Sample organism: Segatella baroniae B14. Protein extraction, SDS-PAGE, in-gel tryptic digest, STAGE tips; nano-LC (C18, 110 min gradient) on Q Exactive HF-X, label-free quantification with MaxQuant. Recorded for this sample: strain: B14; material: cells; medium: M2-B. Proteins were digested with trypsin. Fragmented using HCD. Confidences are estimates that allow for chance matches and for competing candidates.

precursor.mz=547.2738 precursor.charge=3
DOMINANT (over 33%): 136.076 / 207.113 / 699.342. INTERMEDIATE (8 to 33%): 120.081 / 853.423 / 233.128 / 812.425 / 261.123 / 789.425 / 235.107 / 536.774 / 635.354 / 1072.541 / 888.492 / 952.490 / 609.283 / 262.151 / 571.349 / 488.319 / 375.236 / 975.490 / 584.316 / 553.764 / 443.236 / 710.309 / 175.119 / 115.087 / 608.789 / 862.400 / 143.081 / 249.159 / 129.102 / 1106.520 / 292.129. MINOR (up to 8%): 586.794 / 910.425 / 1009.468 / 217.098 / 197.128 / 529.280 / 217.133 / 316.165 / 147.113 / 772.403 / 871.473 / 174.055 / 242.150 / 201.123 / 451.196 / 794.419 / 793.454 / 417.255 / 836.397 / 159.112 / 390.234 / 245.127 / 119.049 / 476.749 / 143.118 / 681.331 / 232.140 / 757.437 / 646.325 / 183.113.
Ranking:
  AYFSVPYIN(+0.98)GHTAAK - confident, 99%
Modified residues: deamidation on N9; Calculated mass: 1638.8042 Da; Error: -2.8 ppm; Cleavages seen: 8 of 14; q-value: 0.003; Order not shown by the fragments: A1-Y2, F3-V5, G10-H11, T12-A14
Identified fragments:
115.09,internal AA-CO
120.08,imm(F)
129.10,y1-H2O
136.08,imm(Y)
143.08,internal AA
147.11,y1
197.13,internal VP
201.12,y2-NH3
207.11,a2
217.10,b2-H2O
233.13,internal PY-CO
235.11,b2
261.12,internal PY
390.23,y4
451.20,b4-H2O
536.77,y10++
584.32,y6
681.33,y7-H2O
699.34,y7
794.42,y8-H2O
812.43,y8
975.49,y9
1072.54,y10